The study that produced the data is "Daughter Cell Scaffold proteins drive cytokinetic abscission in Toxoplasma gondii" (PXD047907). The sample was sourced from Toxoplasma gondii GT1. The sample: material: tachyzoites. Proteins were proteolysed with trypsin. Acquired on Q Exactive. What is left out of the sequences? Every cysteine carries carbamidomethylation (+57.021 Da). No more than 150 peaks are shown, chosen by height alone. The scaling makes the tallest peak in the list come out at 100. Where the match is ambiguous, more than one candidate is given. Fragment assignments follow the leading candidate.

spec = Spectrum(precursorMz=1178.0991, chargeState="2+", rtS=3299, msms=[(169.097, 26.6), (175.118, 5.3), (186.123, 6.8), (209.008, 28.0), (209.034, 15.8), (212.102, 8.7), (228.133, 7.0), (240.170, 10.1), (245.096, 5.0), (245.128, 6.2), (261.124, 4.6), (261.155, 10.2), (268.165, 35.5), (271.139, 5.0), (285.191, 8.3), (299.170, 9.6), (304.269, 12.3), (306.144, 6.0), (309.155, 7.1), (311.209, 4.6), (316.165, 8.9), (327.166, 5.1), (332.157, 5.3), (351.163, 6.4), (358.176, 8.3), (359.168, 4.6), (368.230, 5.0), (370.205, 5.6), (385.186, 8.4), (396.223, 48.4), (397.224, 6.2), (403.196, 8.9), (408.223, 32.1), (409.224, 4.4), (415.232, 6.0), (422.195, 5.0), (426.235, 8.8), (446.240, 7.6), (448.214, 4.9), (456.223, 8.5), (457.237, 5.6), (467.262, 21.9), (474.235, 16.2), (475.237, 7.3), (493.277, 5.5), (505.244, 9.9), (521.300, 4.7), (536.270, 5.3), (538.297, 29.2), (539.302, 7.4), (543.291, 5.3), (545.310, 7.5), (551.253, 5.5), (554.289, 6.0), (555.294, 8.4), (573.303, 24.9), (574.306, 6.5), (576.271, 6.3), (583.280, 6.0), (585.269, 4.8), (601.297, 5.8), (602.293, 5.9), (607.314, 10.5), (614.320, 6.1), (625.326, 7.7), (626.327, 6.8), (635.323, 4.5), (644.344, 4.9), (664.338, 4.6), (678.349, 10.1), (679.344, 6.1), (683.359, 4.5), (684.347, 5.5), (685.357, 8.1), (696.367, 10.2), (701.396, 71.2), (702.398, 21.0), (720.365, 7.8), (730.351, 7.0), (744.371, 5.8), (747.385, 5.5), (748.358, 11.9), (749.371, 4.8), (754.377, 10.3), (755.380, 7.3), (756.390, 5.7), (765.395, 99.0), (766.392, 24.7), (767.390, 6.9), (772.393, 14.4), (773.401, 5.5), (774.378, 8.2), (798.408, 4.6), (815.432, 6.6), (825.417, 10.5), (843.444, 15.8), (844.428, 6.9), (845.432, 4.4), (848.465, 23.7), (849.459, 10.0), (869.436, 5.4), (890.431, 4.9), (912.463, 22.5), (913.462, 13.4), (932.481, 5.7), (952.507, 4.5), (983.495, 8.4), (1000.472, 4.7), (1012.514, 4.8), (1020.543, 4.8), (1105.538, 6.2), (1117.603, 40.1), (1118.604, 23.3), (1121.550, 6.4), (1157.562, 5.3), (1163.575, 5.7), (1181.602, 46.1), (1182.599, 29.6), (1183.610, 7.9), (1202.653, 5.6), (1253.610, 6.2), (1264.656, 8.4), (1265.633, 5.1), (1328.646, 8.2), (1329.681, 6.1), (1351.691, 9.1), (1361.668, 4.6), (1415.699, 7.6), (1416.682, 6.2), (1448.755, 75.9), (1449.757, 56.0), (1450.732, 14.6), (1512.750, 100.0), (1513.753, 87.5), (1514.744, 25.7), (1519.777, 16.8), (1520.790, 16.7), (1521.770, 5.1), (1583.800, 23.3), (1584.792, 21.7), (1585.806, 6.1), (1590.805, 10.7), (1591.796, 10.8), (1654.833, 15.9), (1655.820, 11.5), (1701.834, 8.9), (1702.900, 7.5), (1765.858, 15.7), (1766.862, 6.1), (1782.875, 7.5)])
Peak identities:
| m/z | ion |
|---|---|
| 261.155 | y3+ +GGK |
| 408.223 | y4+ +F |
| 521.300 | y5+ +I |
| 765.395 | y7+ +PM(+15.99) |
| 912.463 | y8+ +F |
| 983.495 | y9+ +A |
| 1181.602 | y11+ +PT |
| 1328.646 | y12+ +F |
| 1415.699 | y13+ +S |
| 1512.750 | y14+ +P |
| 1583.800 | y15+ +A |
| 1654.833 | y16+ +A |
| 1782.875 | y17+ +Q |
| 306.144 | b3+ +SAF |
| 403.196 | b4+ +P |
| 474.235 | b5+ +A |
| 573.303 | b6+ +V |
| 772.393 | b8+ +QA |
| 843.444 | b9+ +A |
| 1590.805 | b16+ |
| 186.123 | y2-H2O+ |
| 701.396 | y7-CH4SO+ |
| 748.358 | y7-NH3+ |
| 848.465 | y8-CH4SO+ |
| 1020.543 | y10-CH4SO+ |
| 1117.603 | y11-CH4SO+ |
| 1163.575 | y11-H2O+ |
| 1448.755 | y14-CH4SO+ |
| 1765.858 | y17-NH3+ |
| 932.481 | y18-H2O++ |
| 385.186 | b4-H2O+ |
| 456.223 | b5-H2O+ |
| 555.294 | b6-H2O+ |
| 683.359 | b7-H2O+ |
| 754.377 | b8-H2O+ |
| 825.417 | b9-H2O+ |
| 1157.562 | b12-NH3+ |
| 1253.610 | b13-H2O+ |
| 446.240 | a5+ |
| 545.310 | a6+ |
| 169.097 | int. PA |
| 228.133 | int. VQ |
| 245.096 | int. PM(+15.99) |
| 245.128 | int. FP |
| 261.124 | int. M(+15.99)I |
| 268.165 | int. PAV |
| 271.139 | int. QAA |
| 299.170 | int. AVQ |
| 316.165 | int. AFP |
| 327.166 | int. AAPS |
| 332.157 | int. PSF |
| 358.176 | int. PM(+15.99)I |
| 370.205 | int. AVQA |
| 396.223 | int. PAVQ |
| 415.232 | int. FPAV |
| 467.262 | int. PAVQA |
| 505.244 | int. FPM(+15.99)I |
| 538.297 | int. PAVQAA |
| 601.297 | int. PSFPTA |
| 397.224 | int. PAVQ isotope |
| 409.224 | y4+ isotope |
| 475.237 | b5+ isotope |
| 539.302 | int. PAVQAA isotope |
| 574.306 | b6+ isotope |
| 702.398 | y7-CH4SO+ isotope |
| 755.380 | b8-H2O+ isotope |
| 756.390 | b8-H2O+ 2nd isotope |
| 766.392 | y7+ isotope |
| 767.390 | y7+ 2nd isotope |
| 773.401 | b8+ isotope |
| 913.462 | y8+ isotope |
| 1118.604 | y11-CH4SO+ isotope |
| 1182.599 | y11+ isotope |
| 1183.610 | y11+ 2nd isotope |
| 1449.757 | y14-CH4SO+ isotope |
| 1513.753 | y14+ isotope |
| 1514.744 | y14+ 2nd isotope |
| 1584.792 | y15+ isotope |
| 1585.806 | y15+ 2nd isotope |
| 1591.796 | b16+ isotope |
| 1766.862 | y17-NH3+ isotope |
Proposed peptides: {"SAFPAVQAAPSFPTAFPM(+15.99)IFGGK": 0.99}
Modifications: oxidation on M18
Elemental formula: C112H163N25O29S
Monoisotopic mass: 2354.1769 Da
Precursor error: +2.9 ppm
Explained intensity: 74%
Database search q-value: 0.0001
Taxon: Toxoplasma gondii
Measured neutral mass: 2354.184 Da